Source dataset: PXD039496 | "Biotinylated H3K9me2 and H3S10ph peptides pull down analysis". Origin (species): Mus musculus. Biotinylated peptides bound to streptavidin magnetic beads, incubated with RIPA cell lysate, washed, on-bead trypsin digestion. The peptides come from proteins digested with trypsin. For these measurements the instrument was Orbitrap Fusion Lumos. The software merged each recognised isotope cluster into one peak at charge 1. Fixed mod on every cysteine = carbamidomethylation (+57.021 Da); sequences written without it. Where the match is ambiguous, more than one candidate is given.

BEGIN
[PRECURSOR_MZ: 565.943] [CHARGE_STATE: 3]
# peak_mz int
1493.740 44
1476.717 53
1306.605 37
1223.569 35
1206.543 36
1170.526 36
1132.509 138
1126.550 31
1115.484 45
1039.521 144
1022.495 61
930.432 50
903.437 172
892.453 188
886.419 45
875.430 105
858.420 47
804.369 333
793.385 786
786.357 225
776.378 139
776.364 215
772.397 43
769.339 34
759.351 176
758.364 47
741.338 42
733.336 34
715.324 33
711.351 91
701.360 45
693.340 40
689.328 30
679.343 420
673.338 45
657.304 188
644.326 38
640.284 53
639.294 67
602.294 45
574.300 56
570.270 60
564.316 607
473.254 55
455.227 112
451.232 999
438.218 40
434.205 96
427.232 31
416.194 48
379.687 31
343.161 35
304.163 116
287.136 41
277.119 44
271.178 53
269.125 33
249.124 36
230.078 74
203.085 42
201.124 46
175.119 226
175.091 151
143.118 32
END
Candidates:
1) AT(-18.01)GIMNSFVNDIFER, 85%
2) none of these, 15%
Calculated mass: 1694.8086 Da | Intensity explained: 77% | Backbone bonds with an ion: 9 of 14 | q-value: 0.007 | Taxon: Mus musculus | Stretches of unproven order: A1-N6
Labelled peaks: 175.119 -> y1, 230.078 -> int. ND, 249.124 -> int. FE-CO, 277.119 -> int. FE, 287.136 -> y2-NH3, 304.163 -> y2, 343.161 -> int. NDI, 416.194 -> int. GIMN, 434.205 -> y3-NH3, 438.218 -> b5-H2O, 451.232 -> y3, 564.316 -> y4, 570.270 -> b6, 639.294 -> b7-H2O, 640.284 -> b7-NH3, 657.304 -> b7, 679.343 -> y5, 776.364 -> y6-NH3, 776.378 -> a8, 786.357 -> b8-H2O, 793.385 -> y6, 804.369 -> b8, 875.430 -> y7-NH3, 886.419 -> b9-NH3, 892.453 -> y7, 903.437 -> b9, 1022.495 -> y8-NH3, 1039.521 -> y8, 1115.484 -> b11-NH3, 1126.550 -> y9, 1132.509 -> b11, 1223.569 -> y10-NH3